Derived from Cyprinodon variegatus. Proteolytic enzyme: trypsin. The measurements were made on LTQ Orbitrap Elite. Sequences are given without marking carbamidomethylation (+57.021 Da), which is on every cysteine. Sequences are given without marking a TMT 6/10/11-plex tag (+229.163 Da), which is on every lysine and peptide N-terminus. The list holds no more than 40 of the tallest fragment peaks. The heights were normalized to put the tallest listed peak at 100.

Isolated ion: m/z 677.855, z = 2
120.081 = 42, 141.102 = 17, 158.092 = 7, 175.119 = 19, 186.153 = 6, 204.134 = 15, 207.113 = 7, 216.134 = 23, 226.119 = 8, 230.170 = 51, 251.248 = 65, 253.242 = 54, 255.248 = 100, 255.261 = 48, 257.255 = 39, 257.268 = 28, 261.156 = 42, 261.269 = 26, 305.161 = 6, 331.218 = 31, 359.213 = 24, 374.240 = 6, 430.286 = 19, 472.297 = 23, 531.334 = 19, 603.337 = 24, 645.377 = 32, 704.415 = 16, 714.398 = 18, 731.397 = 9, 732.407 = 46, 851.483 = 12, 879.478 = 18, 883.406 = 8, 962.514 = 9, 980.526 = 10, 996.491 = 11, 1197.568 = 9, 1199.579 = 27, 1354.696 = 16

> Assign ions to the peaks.
120.081 -> immonium F | 158.092 -> y1-NH3 | 175.119 -> y1 | 230.170 -> cleaved tag | 305.161 -> y2-NH3 | 331.218 -> a1 | 359.213 -> b1 | 472.297 -> b2 | 603.337 -> b3 | 731.397 -> b4 | 883.406 -> y7 | 996.491 -> y8 | 1354.696 -> parent

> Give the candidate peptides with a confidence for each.
ELMQTSNFR
Confidence in the match: 99%

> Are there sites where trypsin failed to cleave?
No missed cleavages.

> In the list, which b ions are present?
b1, b2, b3 and b4.

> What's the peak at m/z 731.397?
Ion: b4. m/z: 731.397. Corresponds to the first 4 residues (ELMQ), charge 1+.